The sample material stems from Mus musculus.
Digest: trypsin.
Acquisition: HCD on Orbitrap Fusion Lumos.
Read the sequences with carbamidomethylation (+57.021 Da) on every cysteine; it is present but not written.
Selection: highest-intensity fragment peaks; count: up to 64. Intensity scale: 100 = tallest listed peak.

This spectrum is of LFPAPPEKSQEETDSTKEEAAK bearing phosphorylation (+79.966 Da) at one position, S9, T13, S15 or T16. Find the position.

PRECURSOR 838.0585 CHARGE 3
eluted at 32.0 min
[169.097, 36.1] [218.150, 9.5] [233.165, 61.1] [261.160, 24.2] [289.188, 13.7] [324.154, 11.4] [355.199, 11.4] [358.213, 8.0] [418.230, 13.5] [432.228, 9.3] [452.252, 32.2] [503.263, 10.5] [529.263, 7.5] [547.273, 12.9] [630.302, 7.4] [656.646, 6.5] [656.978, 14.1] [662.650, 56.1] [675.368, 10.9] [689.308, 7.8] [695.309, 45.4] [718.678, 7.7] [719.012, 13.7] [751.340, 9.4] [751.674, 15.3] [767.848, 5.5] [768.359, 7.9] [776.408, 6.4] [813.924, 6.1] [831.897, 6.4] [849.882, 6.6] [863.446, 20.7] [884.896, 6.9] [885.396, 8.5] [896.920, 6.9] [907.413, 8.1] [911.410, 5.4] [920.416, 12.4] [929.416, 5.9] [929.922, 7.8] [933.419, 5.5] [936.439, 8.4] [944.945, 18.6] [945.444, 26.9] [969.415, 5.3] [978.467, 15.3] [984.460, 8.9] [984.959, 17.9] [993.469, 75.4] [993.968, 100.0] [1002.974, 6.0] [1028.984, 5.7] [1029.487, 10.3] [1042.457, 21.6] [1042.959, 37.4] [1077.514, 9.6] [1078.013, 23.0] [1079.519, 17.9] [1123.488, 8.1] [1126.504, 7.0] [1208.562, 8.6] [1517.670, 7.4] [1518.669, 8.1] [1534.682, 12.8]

The modification is placed on S9, which gives LFPAPPEKS(+79.97)QEETDSTKEEAAK. What is seen for y10 at 1079.519 and y11 at 1208.562 fits S9 and does not fit T13. When tested against y8 at 863.446, y9 at 978.467 and y10 at 1079.519, the placement at S9 holds and the placement at S15 does not. Judged by y8 at 863.446, y9 at 978.467 and y10 at 1079.519, the fit is to S9 and not to T16.

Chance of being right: 99%
Assigned peaks:
993.968  y18-H3PO4 2+ isotope
993.469  y18-H3PO4 2+
233.165  a2
1042.959  y18 2+ isotope
169.097  internal PA
452.252  internal PPEK
945.444  y17-H3PO4 2+ isotope
261.160  b2
1078.013  y20-H3PO4 2+ isotope
1042.457  y18 2+
863.446  y8
944.945  y17-H3PO4 2+
1079.519  y10
978.467  y9
751.674  y20 3+ isotope
289.188  y3
418.230  y4
547.273  y5
1534.682  b13
324.154  internal PPE
355.199  internal PEK
675.368  y6
1029.487  b9-H2O
1077.514  y20-H3PO4 2+
218.150  y2
751.340  y20 3+
432.228  y8 2+
1208.562  y11
1518.669  b13-NH3 isotope
358.213  b3
529.263  y5-H2O
1517.670  b13-NH3
1126.504  y20 2+
831.897  y15-H3PO4 2+
1028.984  y19-H3PO4 2+
767.848  b13 2+